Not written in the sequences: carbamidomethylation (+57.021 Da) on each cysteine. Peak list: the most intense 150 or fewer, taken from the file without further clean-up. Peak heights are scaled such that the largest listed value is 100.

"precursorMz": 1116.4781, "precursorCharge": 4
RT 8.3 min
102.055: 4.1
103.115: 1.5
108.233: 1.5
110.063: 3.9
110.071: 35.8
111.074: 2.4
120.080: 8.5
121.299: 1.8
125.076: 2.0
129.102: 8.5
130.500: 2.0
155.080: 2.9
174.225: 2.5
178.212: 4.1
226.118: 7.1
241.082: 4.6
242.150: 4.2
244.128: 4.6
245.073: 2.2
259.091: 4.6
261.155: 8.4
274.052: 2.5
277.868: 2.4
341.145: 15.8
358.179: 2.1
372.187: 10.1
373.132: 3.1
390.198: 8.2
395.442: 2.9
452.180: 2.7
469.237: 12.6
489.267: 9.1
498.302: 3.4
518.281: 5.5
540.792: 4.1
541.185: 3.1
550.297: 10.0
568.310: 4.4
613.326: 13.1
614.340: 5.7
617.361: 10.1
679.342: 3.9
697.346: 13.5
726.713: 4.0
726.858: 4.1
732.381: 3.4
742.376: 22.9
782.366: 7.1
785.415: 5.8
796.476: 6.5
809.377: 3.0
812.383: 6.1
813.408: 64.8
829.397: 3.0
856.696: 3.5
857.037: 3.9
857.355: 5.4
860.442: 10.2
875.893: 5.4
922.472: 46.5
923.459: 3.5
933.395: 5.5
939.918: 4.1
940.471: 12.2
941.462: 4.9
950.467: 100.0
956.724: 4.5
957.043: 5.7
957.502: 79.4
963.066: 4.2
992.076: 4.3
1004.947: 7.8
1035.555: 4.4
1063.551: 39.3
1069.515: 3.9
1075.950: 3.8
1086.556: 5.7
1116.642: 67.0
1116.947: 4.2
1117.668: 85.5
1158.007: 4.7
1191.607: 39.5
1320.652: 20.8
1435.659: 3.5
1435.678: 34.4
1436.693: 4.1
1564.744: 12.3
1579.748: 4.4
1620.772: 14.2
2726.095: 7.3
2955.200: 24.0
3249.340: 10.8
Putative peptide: LLRDDEAHLQEDQGEEECFHDCSASFEEEPGADKVENK (0.99)
Error: -0.9 ppm
Bond coverage: 20 of 37
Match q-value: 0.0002
Measured neutral mass: 4461.883 Da
Residues whose order the peaks leave open: L1-D4, E17-F19, H20-E29, G31-A32, N37-K38
Peak annotations: immonium E 102.055, immonium H 110.071, immonium H+i 111.074, immonium F 120.080, y1-18 129.102, internal PG 155.080, internal PGA 226.118, internal EE-18 241.082, internal LQ 242.150, y2-17 244.128, internal EE 259.091, y2 261.155, internal PGAD 341.145, y6-17^2 358.179, y3-18 372.187, internal QED 373.132, y3 390.198, internal PGADK 469.237, y4 489.267, b4 498.302, internal PGADKV 568.310, b5 613.326, y5 617.361, y6 732.381, b6 742.376, b13^2 782.366, y7-18 785.415, b7 813.408, y8 860.442, a8 922.472, b16^2 939.918, y9-17 940.471, b8 950.467, y9 957.502, a9 1035.555, b9 1063.551, y10-17 1069.515, b18-17^2 1075.950, b19^2 1158.007, b10 1191.607, b11 1320.652, b12 1435.678, b12+i 1436.693, b14 1620.772, b25-17 2955.200

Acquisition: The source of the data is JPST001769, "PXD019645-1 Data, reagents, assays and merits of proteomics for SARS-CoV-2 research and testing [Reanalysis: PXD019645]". The protease used was trypsin. The mass spectrometer was Orbitrap Fusion Lumos.